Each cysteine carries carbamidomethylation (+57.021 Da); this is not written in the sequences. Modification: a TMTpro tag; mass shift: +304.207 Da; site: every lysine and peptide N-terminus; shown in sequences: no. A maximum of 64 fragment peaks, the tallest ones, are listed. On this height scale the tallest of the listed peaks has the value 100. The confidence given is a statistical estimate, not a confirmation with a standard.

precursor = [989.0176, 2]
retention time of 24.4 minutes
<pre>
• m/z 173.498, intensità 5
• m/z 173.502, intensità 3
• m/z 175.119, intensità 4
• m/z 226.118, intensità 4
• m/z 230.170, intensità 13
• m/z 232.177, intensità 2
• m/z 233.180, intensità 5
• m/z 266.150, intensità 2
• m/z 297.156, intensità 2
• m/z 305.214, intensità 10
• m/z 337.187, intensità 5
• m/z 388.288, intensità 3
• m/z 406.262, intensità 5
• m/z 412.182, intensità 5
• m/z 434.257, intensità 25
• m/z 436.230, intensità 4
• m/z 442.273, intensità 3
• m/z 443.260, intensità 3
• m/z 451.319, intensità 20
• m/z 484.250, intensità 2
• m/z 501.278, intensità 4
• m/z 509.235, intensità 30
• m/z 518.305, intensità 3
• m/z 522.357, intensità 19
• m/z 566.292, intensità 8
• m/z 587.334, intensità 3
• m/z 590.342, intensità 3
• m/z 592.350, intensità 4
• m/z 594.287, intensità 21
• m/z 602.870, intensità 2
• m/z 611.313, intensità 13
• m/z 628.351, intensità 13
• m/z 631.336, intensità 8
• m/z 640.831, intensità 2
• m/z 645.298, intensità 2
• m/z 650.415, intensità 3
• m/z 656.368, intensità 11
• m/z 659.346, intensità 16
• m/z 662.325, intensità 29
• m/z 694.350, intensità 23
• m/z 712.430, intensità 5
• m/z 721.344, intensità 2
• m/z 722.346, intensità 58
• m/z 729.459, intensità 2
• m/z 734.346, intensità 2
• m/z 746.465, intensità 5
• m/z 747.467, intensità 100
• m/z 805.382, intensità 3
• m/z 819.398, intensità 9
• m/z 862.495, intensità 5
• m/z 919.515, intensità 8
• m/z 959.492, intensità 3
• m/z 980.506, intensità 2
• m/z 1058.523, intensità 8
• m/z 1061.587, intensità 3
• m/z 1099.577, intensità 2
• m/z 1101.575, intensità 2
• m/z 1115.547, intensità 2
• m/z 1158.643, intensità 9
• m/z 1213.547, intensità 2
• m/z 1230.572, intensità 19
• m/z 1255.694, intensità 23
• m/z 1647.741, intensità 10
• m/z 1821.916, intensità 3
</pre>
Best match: ECQPPAAGDPQAK (very strong, 99%)
Error: -3.8 ppm | Backbone bonds with an ion: 11 of 12 | Residues whose order the peaks leave open: none
Assigned peaks: 451.319 -> y_1, 522.357 -> y_2, 650.415 -> y_3, 747.467 -> y_4, 862.495 -> y_5, 919.515 -> y_6, 1061.587 -> y_8, 1158.643 -> y_9, 1255.694 -> y_10, 628.351 -> y_10²⁺, 434.257 -> b_1, 594.287 -> b_2, 722.346 -> b_3, 819.398 -> b_4, 1058.523 -> b_7, 1115.547 -> b_8, 1230.572 -> b_9, 729.459 -> y_4-H2O, 1213.547 -> b_9-NH3, 406.262 -> a_1, 566.292 -> a_2, 694.350 -> a_3, 980.506 -> p-NH3²⁺, 226.118 -> internal QP, 266.150 -> internal PPA, 297.156 -> internal PQA, 337.187 -> internal PPAA, 412.182 -> internal DPQA, 509.235 -> internal PPAAGD, 305.214 -> intact tag

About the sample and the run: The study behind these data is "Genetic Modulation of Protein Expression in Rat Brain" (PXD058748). Organism: Rattus norvegicus. Conditions of this sample: material: whole brain. Protease for the digest: trypsin. Spectra were acquired by HCD fragmentation; the instrument was Orbitrap Fusion.